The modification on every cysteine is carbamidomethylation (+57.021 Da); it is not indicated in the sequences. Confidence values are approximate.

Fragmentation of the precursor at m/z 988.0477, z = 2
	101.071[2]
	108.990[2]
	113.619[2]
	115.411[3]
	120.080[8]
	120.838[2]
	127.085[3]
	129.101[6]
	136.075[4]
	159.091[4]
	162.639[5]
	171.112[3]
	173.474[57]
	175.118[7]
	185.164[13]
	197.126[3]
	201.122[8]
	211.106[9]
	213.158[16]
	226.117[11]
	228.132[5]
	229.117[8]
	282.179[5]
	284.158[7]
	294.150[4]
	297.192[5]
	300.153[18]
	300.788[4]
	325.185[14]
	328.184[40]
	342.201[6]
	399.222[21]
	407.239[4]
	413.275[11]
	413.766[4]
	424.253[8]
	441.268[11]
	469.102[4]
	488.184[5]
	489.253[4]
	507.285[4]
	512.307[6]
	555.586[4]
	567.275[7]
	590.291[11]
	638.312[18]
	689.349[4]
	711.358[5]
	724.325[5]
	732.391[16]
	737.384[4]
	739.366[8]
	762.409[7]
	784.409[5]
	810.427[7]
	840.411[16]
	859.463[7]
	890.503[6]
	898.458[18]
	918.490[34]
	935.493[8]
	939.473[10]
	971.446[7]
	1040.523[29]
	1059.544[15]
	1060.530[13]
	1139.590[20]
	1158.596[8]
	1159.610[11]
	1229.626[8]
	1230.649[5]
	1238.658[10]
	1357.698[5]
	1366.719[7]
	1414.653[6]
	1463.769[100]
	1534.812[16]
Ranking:
1. VIDIAPGAVVTVTTGSGVYR | near certain, 99%
PTMs: none
Monoisotopic mass: 1974.0786 Da
Explained intensity: 51%
Measured neutral mass: 1974.081 Da
Explained peaks: 1463.769 is y15 | 328.184 is b3 | 1040.523 is y10 | 1139.590 is y11 | 300.153 is int(DIA) | 638.312 is y6 | 213.158 is b2 | 732.391 is y15^2+ | 840.411 is y8 | 1534.812 is y16 | 325.185 is int(PGAV) | 185.164 is a2 | 441.268 is b4 | 226.117 is int(APG) | 413.275 is a4 | 1238.658 is y12 | 939.473 is y9 | 424.253 is int(PGAVV) | 739.366 is y7 | 175.118 is y1 | 1366.719 is y14 | 512.307 is b5 | 342.201 is int(IDI) | 282.179 is int(IAP) | 228.132 is int(GAV) | 136.075 is imm. Y

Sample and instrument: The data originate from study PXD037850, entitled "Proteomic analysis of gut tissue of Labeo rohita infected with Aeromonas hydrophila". This one is from Labeo rohita. Sample details: material: intestine tissue; treatment: vehicle (PBS injection); time: 48 hours post infection. Peptides were produced with trypsin as the protease. Tandem mass spectra were obtained on Orbitrap Fusion by means of HCD fragmentation.